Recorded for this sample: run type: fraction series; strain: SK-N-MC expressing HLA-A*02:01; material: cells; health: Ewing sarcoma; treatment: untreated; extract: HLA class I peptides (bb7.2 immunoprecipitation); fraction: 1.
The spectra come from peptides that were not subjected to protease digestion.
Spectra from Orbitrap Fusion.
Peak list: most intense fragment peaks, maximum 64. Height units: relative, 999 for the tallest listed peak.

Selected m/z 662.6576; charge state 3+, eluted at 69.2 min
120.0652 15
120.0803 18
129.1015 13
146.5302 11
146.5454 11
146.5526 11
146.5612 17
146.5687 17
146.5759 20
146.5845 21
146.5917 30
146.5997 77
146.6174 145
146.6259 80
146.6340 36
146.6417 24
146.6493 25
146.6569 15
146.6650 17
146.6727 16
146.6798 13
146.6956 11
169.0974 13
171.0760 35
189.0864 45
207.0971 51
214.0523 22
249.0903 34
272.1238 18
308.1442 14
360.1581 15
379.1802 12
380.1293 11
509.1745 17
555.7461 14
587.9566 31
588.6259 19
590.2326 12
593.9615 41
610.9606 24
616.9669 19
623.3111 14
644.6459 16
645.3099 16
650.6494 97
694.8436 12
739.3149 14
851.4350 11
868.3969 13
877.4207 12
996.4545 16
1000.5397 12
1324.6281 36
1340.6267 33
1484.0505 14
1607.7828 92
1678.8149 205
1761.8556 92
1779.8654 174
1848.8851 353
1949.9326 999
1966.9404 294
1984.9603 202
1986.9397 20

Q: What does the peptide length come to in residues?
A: 18 residues in total.

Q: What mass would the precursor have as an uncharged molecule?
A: 1984.951 Da, i.e. (m/z − 1.00728) × 3.

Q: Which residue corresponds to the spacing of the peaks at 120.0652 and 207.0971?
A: The match is serine (S): gap 87.0319, residue mass 87.0320.

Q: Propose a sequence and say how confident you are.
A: TM[Oxidation]MEVFLQEKSPAVATST
Probability: 90%
Other candidates: TMM[Oxidation]EVFLQEKSPAVATST (prob. 10%)

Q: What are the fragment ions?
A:
ion	m/z
y1	120.07
Imm-F	120.08
y2-H2O	189.09
y2	207.10
b2	249.09
y3	308.14
int(MEV)	360.16
y4	379.18
b3	380.13
b4	509.17
b5-H2O	590.23
b7	868.40
b8	996.45
b11	1340.63
b14	1607.78
b15	1678.81
b16-H2O	1761.86
b16	1779.87
b17-H2O	1848.89

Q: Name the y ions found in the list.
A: y1, y2, y3 and y4.

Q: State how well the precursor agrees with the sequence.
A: The theoretical m/z is 662.6568, which gives an error of +1.2 ppm.

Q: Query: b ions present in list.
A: b2, b3, b4, b7, b8, b11, b14, b15 and b16.

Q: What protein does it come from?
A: Ubiquitin-associated protein 2-like (UBAP2L, Q14157), residues 429 to 446.